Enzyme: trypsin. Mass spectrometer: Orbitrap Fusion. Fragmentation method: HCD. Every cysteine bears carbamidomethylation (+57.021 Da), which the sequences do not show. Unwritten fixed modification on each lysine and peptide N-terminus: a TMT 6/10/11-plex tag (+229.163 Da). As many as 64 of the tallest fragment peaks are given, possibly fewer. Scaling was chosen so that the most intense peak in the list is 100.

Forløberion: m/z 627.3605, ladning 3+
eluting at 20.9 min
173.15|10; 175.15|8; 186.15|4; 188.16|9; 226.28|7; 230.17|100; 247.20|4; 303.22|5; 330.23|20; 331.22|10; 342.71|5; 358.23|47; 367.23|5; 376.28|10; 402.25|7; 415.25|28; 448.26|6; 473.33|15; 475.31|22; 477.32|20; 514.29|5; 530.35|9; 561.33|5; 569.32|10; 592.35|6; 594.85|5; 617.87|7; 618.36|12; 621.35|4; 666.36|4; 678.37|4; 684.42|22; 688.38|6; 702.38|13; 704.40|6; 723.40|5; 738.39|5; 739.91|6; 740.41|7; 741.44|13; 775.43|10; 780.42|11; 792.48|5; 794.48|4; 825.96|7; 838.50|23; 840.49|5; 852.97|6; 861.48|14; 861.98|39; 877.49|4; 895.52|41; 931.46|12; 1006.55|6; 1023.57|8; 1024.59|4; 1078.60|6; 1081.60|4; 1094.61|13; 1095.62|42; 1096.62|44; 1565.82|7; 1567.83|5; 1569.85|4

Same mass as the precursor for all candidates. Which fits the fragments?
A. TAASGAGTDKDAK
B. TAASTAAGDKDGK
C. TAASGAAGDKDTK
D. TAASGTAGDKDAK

(C)
Matched ions (b and y): 7 for A, 6 for B, 13 for C and 6 for D.

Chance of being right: 99%
Fragment matches: {"376.28": "y1 +K", "477.32": "y2 +T", "592.35": "y3 +D", "475.31": "y4++ +K", "561.33": "y6++ +GD", "704.40": "y10++", "739.91": "y11++ +A", "775.43": "y12++ +A", "331.22": "b1 +T", "402.25": "b2 +A", "688.38": "b6", "931.46": "b9 +AGD", "702.38": "b11++ +KD", "303.22": "a1", "621.35": "parent-H2O+++", "230.17": "intact tag", "740.41": "y11++ isotope"}